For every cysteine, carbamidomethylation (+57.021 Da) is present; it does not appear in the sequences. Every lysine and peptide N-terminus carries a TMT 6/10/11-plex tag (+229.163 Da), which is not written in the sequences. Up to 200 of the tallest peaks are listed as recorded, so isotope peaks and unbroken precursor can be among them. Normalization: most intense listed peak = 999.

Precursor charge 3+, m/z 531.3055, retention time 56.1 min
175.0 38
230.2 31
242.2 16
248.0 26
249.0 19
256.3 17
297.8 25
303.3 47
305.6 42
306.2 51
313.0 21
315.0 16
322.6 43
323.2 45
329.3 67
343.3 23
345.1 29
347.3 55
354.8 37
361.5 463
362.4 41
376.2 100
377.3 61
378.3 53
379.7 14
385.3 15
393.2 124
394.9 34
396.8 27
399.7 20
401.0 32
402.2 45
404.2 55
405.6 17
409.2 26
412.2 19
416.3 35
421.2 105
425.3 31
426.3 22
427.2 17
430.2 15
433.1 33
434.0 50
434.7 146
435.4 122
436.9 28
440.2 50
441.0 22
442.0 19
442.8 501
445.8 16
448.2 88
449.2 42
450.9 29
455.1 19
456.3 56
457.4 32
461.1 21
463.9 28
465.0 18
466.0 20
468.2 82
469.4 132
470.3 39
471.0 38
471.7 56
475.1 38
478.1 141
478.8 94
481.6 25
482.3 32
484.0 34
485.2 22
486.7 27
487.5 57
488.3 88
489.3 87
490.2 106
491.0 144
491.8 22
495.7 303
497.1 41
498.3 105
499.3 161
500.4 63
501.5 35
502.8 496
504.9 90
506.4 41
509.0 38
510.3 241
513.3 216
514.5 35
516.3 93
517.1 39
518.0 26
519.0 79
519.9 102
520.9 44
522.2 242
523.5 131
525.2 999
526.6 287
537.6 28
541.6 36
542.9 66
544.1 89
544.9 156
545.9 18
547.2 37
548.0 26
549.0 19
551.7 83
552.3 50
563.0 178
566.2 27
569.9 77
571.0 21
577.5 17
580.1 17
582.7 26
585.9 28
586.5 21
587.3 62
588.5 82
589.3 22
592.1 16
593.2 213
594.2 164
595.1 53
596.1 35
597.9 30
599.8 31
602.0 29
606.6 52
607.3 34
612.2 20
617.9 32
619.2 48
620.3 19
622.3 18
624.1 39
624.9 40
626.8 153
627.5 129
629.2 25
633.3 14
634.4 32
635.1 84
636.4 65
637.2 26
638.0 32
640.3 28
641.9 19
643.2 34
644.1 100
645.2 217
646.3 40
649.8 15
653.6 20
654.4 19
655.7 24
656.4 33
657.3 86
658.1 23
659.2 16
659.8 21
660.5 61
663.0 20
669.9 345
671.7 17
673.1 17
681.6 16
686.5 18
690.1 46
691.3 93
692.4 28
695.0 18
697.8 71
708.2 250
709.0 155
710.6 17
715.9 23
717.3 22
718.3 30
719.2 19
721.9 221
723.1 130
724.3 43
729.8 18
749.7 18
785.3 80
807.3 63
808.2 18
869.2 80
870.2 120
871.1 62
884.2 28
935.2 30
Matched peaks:
416.3,y3
468.2,y7^2+
525.2,y8^2+
657.3,b5
393.2,b6^2+
442.8,b7^2+
691.3,y5-NH3
658.1,b5 M+1
692.4,y5-NH3 M+1
Likeliest peptide: GTGVIQVYEIQR
Confidence: 0.95
Could also be: none
Modified residues: only the fixed ones | Precursor mass error: +0.9 ppm | Matched intensity: 14% | Bonds covered: 5 of 11 | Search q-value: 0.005 | Neutral mass: 1590.895 Da | Stretches of unproven order: G1-V4, Y8-E9, I10-R12

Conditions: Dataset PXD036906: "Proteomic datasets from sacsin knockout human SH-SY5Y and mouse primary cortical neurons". Species of origin: Mus musculus. The protease used was trypsin. Frag. method: CID. MS2 resolution: low (0.5 m/z tolerance).